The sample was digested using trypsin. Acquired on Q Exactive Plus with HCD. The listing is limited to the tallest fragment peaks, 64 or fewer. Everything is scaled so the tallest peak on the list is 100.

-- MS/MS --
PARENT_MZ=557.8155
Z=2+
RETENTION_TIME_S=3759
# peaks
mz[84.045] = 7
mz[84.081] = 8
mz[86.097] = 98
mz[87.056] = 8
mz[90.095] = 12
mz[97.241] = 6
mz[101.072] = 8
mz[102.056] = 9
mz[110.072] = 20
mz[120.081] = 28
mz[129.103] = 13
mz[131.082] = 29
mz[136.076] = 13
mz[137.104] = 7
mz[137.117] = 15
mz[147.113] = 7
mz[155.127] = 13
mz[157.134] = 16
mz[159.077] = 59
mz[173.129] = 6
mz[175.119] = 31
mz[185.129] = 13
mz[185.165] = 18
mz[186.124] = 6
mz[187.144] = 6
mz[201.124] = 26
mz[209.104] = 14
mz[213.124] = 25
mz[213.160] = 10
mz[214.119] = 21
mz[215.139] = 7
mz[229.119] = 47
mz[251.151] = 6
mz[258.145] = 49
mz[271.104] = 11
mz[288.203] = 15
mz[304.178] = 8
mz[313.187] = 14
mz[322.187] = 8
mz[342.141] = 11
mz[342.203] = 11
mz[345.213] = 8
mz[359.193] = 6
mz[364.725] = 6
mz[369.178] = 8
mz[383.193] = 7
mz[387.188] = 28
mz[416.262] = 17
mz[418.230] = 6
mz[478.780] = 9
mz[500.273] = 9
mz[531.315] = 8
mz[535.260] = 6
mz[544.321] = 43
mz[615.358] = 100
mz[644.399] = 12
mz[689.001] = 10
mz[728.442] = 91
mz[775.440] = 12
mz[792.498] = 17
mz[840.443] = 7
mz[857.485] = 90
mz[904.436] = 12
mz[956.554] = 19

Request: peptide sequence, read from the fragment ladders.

The 2+ precursor at m/z 557.8155 corresponds to a neutral mass of 1113.616 Da.

We read the y series from the C-terminus, starting from water plus a proton (19.018):
y1 175.119: +156.101 = R
y2 288.203: +113.084 = L/I
y3 416.262: +128.059 = Q
y4 544.321: +128.059 = Q
y5 615.358: +71.037 = A
y6 728.442: +113.084 = L/I
y7 857.485: +129.043 = E
y8 956.554: +99.069 = V
Delta (MH+ - last y): 158.07 = a gap that fits A + S, or G + T (order open)

b series from the N-terminal end, starting value H+ (1.007):
b2 159.077: +158.070 = a gap that fits A + S, or G + T (order open)
b3 258.145: +99.068 = V
b4 387.188: +129.043 = E
b5 500.273: +113.085 = L/I

Together the steps give {158.070}VELAQQLR, with each open stretch written as its mass. L is written for L/I.

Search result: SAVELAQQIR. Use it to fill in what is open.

- SA: calculated 158.069, observed 158.070
Whole peptide: calculated 1113.614 Da, measured 1113.616.

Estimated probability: 99%
Peak annotations:
84.045 Imm-E-H2O
86.097 Imm-L/I
101.072 Imm-Q
102.056 Imm-E
131.082 a2
157.134 int. LA-CO
159.077 b2
175.119 y1
185.129 int. LA
201.124 int. VE-CO
229.119 int. VE
258.145 b3
288.203 y2
313.187 int. LAQ
342.203 int. VEL
359.193 a4
364.725 y6²⁺
369.178 b4-H2O
387.188 b4
416.262 y3
478.780 y8²⁺
500.273 b5
544.321 y4
615.358 y5
728.442 y6
857.485 y7
956.554 y8